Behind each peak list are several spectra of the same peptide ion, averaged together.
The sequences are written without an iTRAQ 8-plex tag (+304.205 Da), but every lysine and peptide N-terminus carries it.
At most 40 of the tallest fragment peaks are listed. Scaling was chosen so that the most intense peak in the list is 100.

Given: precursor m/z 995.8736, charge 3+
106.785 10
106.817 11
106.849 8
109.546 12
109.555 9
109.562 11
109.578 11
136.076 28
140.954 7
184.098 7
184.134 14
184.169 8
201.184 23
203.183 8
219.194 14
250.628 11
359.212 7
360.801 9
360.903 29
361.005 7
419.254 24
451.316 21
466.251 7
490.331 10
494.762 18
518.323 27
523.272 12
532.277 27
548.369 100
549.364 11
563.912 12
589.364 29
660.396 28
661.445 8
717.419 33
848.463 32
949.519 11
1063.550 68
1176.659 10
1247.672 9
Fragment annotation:
136.08 → imm Y
419.25 → b1
451.32 → y1
490.33 → a2
518.32 → b2
548.37 → y2
549.36 → y2 iso1
589.36 → b3
660.40 → b4
661.45 → y3
717.42 → b5
848.46 → b6
949.52 → b7
1063.55 → b9
1247.67 → b11
Assignment: NVAAGMTGGLAYLLDEDDTLLPK
How sure: almost certain
PTMs: only the fixed ones
Share of listed intensity explained: 59%
Bond coverage: 12 of 22
Protein's organism: Arabidopsis thaliana
Order not shown by the fragments: L10-A11, Y12-L20

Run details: The biological material was derived from Arabidopsis thaliana. MS/MS fragmentation: HCD.